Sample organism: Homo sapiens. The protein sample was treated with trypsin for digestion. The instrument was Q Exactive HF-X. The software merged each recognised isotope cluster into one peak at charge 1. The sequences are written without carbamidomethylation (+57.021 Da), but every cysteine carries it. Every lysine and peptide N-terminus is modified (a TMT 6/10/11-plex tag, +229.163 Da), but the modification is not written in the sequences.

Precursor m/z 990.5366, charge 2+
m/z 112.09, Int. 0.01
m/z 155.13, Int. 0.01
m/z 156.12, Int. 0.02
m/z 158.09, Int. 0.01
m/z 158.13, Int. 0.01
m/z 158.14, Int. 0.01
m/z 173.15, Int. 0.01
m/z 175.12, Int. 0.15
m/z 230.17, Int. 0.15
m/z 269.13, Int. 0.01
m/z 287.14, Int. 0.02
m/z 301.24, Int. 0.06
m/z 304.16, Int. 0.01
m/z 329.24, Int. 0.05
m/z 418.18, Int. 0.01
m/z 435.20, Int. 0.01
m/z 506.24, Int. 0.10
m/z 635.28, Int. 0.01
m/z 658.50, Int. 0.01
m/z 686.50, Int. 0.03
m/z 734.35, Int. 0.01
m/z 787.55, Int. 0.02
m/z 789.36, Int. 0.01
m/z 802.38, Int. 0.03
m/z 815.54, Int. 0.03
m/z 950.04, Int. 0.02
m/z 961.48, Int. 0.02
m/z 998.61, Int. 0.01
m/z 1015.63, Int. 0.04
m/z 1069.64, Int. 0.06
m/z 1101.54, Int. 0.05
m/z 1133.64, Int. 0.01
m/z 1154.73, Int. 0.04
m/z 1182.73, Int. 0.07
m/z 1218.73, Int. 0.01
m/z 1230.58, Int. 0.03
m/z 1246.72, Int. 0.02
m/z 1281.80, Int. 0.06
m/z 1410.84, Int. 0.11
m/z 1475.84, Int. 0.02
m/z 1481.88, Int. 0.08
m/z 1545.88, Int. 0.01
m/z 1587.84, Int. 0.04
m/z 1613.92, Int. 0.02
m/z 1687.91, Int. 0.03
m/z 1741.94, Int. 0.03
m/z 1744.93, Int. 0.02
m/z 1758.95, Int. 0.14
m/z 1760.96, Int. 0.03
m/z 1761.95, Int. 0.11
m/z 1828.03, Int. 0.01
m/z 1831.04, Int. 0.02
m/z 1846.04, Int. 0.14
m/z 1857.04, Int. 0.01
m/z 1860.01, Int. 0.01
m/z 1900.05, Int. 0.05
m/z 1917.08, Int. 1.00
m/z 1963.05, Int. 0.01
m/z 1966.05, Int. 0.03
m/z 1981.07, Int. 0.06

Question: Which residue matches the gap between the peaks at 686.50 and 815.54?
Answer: The gap comes to 129.04. The residue that fits is glutamate (E), residue mass 129.04.

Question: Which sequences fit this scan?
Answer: {"VKEGM[Oxidation]NIVEAMER": "99%"}

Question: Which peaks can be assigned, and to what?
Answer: imm. R-NH3 (112.09) | y(1)-NH3 (158.09) | y(1) (175.12) | whole tag (230.17) | y(2)-NH3 (287.14) | a(1) (301.24) | y(2) (304.16) | b(1) (329.24) | y(3)-NH3 (418.18) | y(3) (435.20) | y(4) (506.24) | y(5) (635.28) | a(2) (658.50) | b(2) (686.50) | y(6) (734.35) | a(3) (787.55) | b(3) (815.54) | y(8) (961.48) | b(6)-CH4SO (1069.64) | y(10)-CH4SO (1101.54) | b(6) (1133.64) | b(7)-CH4SO (1182.73) | a(7) (1218.73) | y(11)-CH4SO (1230.58) | b(7) (1246.72) | b(8)-CH4SO (1281.80) | b(9)-CH4SO (1410.84) | b(10)-CH4SO (1481.88) | b(10) (1545.88) | y(12)-CH4SO (1587.84)

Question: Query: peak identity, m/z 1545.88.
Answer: Identity of m/z 1545.88: b(10) - the first 10 residues (VKEGMNIVEA), charge 1+.

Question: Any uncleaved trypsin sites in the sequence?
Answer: Cleavage was missed after K2, for a total of 1.

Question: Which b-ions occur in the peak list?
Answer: b1, b2, b3, b6, b7 and b10.

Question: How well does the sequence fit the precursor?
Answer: Using the theoretical m/z of 990.5366, one obtains an error of 0.0 ppm.